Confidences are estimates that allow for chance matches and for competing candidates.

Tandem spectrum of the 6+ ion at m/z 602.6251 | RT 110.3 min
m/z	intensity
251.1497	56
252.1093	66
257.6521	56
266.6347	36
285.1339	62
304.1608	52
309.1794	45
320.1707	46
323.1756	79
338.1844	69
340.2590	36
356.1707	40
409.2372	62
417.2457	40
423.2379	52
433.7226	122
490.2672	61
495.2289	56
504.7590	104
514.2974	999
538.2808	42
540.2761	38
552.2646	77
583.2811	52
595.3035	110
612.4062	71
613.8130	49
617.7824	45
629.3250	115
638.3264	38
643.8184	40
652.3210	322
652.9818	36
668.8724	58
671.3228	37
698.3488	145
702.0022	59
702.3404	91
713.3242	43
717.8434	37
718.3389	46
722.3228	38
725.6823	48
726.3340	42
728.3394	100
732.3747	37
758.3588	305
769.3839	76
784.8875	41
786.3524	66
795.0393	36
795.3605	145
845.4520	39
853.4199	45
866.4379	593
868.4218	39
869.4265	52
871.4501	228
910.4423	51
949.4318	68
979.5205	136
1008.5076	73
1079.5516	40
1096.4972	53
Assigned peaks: 514.2974 -> y4; 652.3210 -> b12²⁺; 758.3588 -> y6; 871.4501 -> y7; 629.3250 -> y5; 595.3035 -> b11²⁺; 504.7590 -> y8²⁺; 728.3394 -> y12²⁺; 702.3404 -> y17³⁺ 13C; 1008.5076 -> y8; 338.1844 -> b3; 252.1093 -> internal HN; 285.1339 -> internal FH; 702.0022 -> y17³⁺; 251.1497 -> internal LH; 257.6521 -> y4²⁺; 423.2379 -> b7²⁺; 304.1608 -> y2; 910.4423 -> y15²⁺; 613.8130 -> y10²⁺; 725.6823 -> y18³⁺; 718.3389 -> b13²⁺ 13C; 320.1707 -> b3-H2O; 853.4199 -> y14²⁺; 538.2808 -> b9²⁺; 784.8875 -> y13²⁺; 356.1707 -> internal AFH; 1079.5516 -> y9; 417.2457 -> y3; 845.4520 -> b7; 540.2761 -> y9²⁺; 671.3228 -> y11²⁺; 717.8434 -> b13²⁺; 732.3747 -> b6; 652.9818 -> y16³⁺; 795.0393 -> b21³⁺
Interpretation: SLHKEHLTEGGNMAFHNHLNDFAHIEDPLER picked at isotope +2
Certainty: 98%
Elemental formula: C157H234N48O49S; Share of listed intensity explained: 61%; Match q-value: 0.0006; Organism: Saccharomyces cerevisiae; Residues whose order the peaks leave open: S1-H3, K4-H6, T8-E9, E30-R31

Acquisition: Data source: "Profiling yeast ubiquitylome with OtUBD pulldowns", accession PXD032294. The biological material was derived from Saccharomyces cerevisiae. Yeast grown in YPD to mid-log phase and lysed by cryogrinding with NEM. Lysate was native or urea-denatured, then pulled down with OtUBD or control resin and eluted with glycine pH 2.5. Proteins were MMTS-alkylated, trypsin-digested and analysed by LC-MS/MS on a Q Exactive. Sample conditions: material: whole cell lysate, affinity pulldown eluate; medium: YPD; time: mid-exponential phase. Proteins were proteolysed with trypsin. Spectra were acquired on Q Exactive.